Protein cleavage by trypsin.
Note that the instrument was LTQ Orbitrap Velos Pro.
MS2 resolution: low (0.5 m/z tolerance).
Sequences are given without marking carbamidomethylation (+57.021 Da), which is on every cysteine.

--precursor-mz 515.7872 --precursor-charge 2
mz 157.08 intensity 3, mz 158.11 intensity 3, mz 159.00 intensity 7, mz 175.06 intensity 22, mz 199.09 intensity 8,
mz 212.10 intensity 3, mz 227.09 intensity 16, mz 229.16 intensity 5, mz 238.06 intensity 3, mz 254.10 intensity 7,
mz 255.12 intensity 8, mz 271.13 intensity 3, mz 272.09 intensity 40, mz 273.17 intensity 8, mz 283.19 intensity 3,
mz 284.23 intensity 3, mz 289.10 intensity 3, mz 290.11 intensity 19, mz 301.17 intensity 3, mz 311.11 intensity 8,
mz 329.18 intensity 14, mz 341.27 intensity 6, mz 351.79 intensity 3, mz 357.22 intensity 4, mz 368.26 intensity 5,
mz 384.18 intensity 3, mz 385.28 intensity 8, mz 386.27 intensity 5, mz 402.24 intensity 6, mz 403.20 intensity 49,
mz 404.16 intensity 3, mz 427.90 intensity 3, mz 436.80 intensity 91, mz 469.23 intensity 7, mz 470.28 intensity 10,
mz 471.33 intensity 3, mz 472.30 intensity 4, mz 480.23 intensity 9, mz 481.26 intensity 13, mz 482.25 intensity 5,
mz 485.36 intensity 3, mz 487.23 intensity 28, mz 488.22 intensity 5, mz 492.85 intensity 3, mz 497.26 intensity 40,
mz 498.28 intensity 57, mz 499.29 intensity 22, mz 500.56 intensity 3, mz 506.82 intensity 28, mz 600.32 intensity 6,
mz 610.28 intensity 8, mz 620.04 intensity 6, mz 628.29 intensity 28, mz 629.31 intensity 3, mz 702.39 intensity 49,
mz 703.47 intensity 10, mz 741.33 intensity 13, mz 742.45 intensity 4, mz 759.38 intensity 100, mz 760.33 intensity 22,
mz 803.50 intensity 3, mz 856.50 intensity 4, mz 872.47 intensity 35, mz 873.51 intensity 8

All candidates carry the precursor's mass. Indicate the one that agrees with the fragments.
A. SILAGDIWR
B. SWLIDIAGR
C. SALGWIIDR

C

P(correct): 99%
Assignments:
759.38 → y6
436.80 → y7++
702.39 → y5
403.20 → y3
272.09 → b3
497.26 → b5-H2O
872.47 → y7
487.23 → a5
628.29 → b6
506.82 → p-H2O++
760.33 → y6 13C
175.06 → y1
290.11 → y2
329.18 → b4
741.33 → b7 or y6-H2O
703.47 → y5 13C
311.11 → b4-H2O
610.28 → b6-H2O
385.28 → y3-H2O
873.51 → y7 13C
254.10 → b3-H2O
600.32 → a6
856.50 → b8
472.30 → y8++
351.79 → y5++
158.11 → y1-NH3
157.08 → y1-H2O
629.31 → b6 13C
301.17 → a4
404.16 → y3 13C